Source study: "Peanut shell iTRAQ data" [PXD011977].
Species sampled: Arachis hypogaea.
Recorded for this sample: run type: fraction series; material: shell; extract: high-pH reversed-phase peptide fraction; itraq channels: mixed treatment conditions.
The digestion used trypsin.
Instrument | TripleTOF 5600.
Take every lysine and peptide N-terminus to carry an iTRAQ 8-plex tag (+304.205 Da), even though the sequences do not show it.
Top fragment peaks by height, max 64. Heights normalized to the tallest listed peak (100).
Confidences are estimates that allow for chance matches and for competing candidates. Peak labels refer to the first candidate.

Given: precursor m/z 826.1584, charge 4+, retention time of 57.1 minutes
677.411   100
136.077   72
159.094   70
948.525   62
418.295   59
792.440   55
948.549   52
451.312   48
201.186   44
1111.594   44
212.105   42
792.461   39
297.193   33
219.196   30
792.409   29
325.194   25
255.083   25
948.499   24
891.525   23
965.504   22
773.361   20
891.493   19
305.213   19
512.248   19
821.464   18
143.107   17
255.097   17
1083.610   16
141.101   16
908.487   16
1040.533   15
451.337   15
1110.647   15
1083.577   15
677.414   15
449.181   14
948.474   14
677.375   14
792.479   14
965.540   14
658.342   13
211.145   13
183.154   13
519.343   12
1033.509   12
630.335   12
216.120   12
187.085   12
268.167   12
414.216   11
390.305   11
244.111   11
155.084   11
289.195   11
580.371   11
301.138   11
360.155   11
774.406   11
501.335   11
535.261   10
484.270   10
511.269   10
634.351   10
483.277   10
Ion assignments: 136.077 [Imm-Y]; 159.094 [Imm-W]; 305.213 [whole tag]; 360.155 [int. FDP]; 390.305 [a1]; 418.295 [b1]; 449.181 [int. WFD]; 451.312 [y1]; 501.335 [b2-H2O]; 519.343 [b2]; 580.371 [y2]; 677.414 [b4]; 792.440 [b5]; 821.464 [y5]; 891.493 [b6]; 908.487 [y6]; 948.499 [y7-NH3]; 948.525 [b7]; 965.504 [y7]; 1111.594 [b8]
Rank 1: LTGTDVGYPGGLWFDPLGWGSGSPEK (strong, 90%)
Mods: only the fixed ones | Monoisotopic mass: 3300.6917 Da | Mass error: -26.4 ppm | Intensity explained: 41% | Bonds covered: 12 of 25 | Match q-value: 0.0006